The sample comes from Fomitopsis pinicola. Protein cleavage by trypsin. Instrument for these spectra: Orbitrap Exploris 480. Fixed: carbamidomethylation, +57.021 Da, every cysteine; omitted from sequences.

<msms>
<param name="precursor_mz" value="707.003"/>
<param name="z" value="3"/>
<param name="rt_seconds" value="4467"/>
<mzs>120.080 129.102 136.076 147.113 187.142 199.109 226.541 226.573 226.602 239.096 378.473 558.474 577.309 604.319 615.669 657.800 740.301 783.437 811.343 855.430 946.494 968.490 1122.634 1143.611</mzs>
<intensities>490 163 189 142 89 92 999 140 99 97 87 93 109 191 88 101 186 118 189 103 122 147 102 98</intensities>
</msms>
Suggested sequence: LVGRDLEYFSQAGFDMDR
Estimated confidence: 60%
Close rivals: none
Explained peaks: [(740.301, "y6+"), (811.343, "y7+"), (783.437, "b7+"), (946.494, "b8+"), (120.080, "immonium F"), (136.076, "immonium Y")]